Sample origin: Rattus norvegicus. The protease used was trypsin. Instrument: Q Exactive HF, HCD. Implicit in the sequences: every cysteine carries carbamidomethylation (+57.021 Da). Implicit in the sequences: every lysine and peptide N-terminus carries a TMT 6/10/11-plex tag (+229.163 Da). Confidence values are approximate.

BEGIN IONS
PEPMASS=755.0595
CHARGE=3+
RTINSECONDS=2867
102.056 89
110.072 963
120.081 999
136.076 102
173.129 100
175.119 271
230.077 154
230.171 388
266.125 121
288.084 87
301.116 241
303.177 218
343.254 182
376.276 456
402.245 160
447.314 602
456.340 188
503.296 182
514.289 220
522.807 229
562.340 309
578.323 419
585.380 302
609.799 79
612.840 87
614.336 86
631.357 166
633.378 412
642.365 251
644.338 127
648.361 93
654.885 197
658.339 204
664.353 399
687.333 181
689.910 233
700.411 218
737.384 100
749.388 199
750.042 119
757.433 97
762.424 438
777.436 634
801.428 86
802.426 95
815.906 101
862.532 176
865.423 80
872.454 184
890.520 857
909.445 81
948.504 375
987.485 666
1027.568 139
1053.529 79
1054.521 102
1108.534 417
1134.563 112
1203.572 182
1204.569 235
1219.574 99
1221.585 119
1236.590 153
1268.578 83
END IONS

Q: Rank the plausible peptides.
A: SFAELLHQCWEADAK, probability 99%

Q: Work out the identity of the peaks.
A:
376.276: y1
447.314: y2
562.340: y3
633.378: y4
762.424: y5
948.504: y6
1108.534: y7
1236.590: y8
687.333: y9 2+
664.353: b4
777.436: b5
890.520: b6
514.289: b7 2+
578.323: b8 2+
658.339: b9 2+
815.906: b11 2+
1219.574: y8-NH3
609.799: y8-H2O 2+
862.532: a6
749.388: p-NH3 3+
266.125: HQ internal
102.056: E immonium
110.072: H immonium
120.081: F immonium
230.171: tag ion
Likely interfering peptide: LLEDGDDFSLNDALDSSNSM[Oxidation]QTVQR [z=4] - y1 175.119, y2 303.177, y3 402.245, b2 456.340, y4 503.296, b3 585.380, y5 631.357, b4 700.411, b5 757.433, y7 865.423, b6 872.454, b7 987.485, b9 1221.585